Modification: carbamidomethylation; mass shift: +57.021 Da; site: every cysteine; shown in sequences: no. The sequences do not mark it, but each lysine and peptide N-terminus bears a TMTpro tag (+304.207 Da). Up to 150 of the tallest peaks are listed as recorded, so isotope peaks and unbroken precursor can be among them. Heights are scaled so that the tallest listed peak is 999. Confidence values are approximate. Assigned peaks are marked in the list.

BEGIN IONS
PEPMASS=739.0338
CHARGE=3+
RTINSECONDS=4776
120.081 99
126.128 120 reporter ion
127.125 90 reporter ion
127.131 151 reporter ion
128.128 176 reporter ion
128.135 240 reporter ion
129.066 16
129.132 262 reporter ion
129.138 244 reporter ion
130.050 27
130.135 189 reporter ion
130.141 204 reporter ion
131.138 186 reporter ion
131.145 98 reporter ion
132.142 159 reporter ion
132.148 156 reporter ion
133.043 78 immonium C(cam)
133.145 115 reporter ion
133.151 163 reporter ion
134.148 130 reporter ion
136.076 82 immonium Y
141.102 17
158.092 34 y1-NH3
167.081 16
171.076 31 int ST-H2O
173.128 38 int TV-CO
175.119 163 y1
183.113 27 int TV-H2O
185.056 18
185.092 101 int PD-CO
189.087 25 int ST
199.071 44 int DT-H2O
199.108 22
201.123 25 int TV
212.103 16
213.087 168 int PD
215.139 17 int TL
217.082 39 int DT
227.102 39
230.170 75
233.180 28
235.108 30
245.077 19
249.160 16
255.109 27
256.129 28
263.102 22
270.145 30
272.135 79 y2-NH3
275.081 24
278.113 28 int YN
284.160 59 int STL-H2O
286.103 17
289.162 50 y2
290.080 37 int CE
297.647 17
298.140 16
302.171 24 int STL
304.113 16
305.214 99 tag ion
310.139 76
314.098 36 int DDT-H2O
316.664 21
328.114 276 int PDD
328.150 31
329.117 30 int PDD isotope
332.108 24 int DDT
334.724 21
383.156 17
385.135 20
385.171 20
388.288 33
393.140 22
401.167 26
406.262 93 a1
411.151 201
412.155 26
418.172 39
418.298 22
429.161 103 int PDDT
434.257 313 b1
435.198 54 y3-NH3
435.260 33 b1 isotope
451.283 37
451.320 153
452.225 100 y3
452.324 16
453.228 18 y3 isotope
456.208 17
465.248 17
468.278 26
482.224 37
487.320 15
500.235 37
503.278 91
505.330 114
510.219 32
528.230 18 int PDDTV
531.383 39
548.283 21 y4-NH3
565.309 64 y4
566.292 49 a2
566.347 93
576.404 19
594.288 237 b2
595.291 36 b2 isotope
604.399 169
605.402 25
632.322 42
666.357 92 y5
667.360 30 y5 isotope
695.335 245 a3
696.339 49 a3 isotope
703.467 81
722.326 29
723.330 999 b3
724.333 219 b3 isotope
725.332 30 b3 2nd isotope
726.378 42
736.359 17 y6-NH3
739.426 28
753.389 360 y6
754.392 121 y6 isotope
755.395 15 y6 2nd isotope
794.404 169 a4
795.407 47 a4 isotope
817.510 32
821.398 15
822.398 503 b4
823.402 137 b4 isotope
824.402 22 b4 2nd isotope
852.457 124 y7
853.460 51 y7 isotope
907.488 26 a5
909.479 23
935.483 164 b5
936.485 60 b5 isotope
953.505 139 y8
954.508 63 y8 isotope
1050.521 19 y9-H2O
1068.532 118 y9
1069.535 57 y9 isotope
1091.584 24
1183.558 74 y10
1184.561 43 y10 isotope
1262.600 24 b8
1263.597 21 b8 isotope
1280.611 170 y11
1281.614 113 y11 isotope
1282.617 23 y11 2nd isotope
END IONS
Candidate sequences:
- ECEVLPDDTVSTLYNR (99%)
PTMs: only the fixed ones | Calculated monoisotopic mass: 2214.0799 Da | Precursor error: -0.2 ppm | Matched intensity: 80% | Observed mass: 2214.080 Da | Residues whose order the peaks leave open: none

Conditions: Source organism: Rattus norvegicus. Conditions of this sample: strain: Wistar (RjHan:WI), male; material: liver; fraction: 2. Proteolysis: trypsin. Which instrument and fragmentation? Q Exactive HF and HCD.